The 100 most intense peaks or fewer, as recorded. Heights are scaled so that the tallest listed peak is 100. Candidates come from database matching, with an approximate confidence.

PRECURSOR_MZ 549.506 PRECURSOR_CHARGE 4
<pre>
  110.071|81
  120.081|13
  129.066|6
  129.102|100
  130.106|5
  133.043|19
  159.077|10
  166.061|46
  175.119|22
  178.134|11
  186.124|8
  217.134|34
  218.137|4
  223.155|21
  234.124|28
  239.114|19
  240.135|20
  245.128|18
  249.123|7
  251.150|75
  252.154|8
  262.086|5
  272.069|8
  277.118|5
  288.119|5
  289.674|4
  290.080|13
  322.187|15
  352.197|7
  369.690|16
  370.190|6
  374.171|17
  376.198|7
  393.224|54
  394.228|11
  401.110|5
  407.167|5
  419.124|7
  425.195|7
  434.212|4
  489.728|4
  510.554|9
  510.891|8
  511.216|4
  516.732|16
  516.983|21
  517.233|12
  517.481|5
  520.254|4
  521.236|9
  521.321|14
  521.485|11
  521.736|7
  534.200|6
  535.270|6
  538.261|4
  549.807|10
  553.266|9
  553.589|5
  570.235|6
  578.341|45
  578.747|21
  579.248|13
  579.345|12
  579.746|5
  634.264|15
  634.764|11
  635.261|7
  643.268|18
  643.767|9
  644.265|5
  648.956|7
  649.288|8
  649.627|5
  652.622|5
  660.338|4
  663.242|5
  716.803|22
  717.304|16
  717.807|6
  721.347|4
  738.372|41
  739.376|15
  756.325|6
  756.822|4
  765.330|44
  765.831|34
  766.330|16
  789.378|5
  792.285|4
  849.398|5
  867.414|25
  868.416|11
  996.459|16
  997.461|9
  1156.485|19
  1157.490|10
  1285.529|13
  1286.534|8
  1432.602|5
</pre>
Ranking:
1. IHTGEKPFEC[Carbamidomethyl]EEC[Carbamidomethyl]GKAFR (confidence 0.99)
Modified residues: carbamidomethylation on C10 and carbamidomethylation on C13; Formula: C94H143N27O30S2; Calculated mass: 2193.9936 Da; Backbone bonds with an ion: 16 of 17; Neutral mass: 2193.995 Da; Stretches of unproven order: G4-E5
Explained peaks:
110.071: imm H
251.150: b_2
393.224: y_3
578.341: y_5
765.330: y_12 2+
738.372: y_6
765.831: y_12 2+ M+1
217.134: internal PF-CO
867.414: y_7
716.803: y_11 2+
175.119: y_1
578.747: y_9 2+
223.155: a_2
133.043: imm C(cam)
239.114: internal HT
1156.485: y_9
245.128: internal PF
643.268: y_10 2+
374.171: internal PFE
369.690: y_6 2+
996.459: y_8
766.330: y_12 2+ M+2
717.304: y_11 2+ M+1
322.187: y_2
634.264: y_10-H2O 2+
739.376: y_6 M+1
521.321: y_4
290.080: internal EC[Carbamidomethyl]
579.248: y_9 2+ M+1
1285.529: y_10
120.081: imm F
579.345: y_5 M+1
634.764: y_10-H2O 2+ M+1
521.485: y_17 4+ M+1
868.416: y_7 M+1
394.228: y_3 M+1
159.077: internal TG
1157.490: y_9 M+1
643.767: y_10 2+ M+1
997.461: y_8 M+1
521.236: y_17 4+
510.554: y_12 3+
272.069: internal EC[Carbamidomethyl]-H2O
186.124: internal GK
252.154: b_2 M+1
649.288: y_16 3+ M+1
510.891: y_12 3+ M+1
1286.534: y_10 M+1
419.124: internal EC[Carbamidomethyl]E
376.198: y_3-NH3
648.956: y_16 3+
521.736: y_17 4+ M+2
249.123: internal FE-CO
352.197: b_3
635.261: y_10-H2O 2+ M+2
534.200: internal PFEC[Carbamidomethyl]
756.325: y_12-H2O 2+
370.190: y_6 2+ M+1
717.807: y_11 2+ M+2
570.235: y_9-NH3 2+
649.627: y_16 3+ M+2
288.119: internal TGE
579.746: y_9 2+ M+2
262.086: internal EC[Carbamidomethyl]-CO
401.110: internal EC[Carbamidomethyl]E-H2O
644.265: y_10 2+ M+2
277.118: internal FE
1432.602: y_11
663.242: internal PFEC[Carbamidomethyl]E
849.398: y_7-H2O
218.137: internal PF-CO M+1
434.212: y_7 2+
756.822: y_12-H2O 2+ M+1
489.728: y_8-H2O 2+
721.347: y_6-NH3
289.674: y_5 2+
538.261: b_5
792.285: internal PFEC[Carbamidomethyl]EE

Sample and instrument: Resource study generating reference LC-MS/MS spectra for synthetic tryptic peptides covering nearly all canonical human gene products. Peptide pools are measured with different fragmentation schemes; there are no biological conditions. Conditions of this sample: run type: standard. The peptide ions were fragmented by HCD. Material: synthetic peptides.